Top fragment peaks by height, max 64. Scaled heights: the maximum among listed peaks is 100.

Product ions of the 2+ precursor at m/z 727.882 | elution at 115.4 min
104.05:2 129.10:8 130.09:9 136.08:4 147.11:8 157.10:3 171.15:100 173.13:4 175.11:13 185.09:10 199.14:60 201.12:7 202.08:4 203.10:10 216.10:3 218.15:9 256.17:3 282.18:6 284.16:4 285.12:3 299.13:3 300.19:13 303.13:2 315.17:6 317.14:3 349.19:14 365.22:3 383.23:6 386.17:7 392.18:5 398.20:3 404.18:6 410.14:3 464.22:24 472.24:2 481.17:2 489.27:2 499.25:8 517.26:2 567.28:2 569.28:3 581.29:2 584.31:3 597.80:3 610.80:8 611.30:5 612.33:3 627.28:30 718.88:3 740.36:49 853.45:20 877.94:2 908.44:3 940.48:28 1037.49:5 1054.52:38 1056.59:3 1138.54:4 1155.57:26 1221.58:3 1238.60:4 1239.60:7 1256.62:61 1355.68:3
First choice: VVTTNSILYDMAK
Probability: 99%
PTMs: none
Chemical formula: C64H107N15O21S
Theoretical neutral mass: 1453.7487 Da
Intensity explained: 89%
Bond coverage: 12 of 12
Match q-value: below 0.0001
Order not fixed by the main ion series: none
Peaks accounted for:
171.15	a2
1256.62	y11
199.14	b2
740.36	y6
1054.52	y9
627.28	y5
940.48	y8
1155.57	y10
464.22	y4
853.45	y7
349.19	y3
300.19	b3
175.11	internal TT-CO
203.10	internal TT
185.09	internal TT-H2O
130.09	y1-NH3
218.15	y2
147.11	y1
129.10	y1-H2O
1239.60	y11-NH3
201.12	y2-NH3
383.23	b4-H2O
282.18	b3-H2O
404.18	internal TTNS
315.17	internal NSI
392.18	internal LYD
1037.49	y9-NH3
136.08	imm Y
1238.60	y11-H2O
1138.54	y10-NH3
202.08	internal NS
317.14	internal TTN
718.88	prec-H2O 2+
1355.68	y12
299.13	internal TTN-H2O
584.31	b6-H2O
285.12	internal TNS-H2O
410.14	internal YDM
569.28	y10-H2O 2+
216.10	internal TN
303.13	internal TNS
104.05	imm M
481.17	internal YDMA

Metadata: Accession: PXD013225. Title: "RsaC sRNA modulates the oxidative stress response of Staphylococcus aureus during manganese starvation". Taxon: Staphylococcus aureus. Sample details: material: cytoplasmic proteins; method: label-free nanoLC-MS/MS. For digestion, trypsin was used.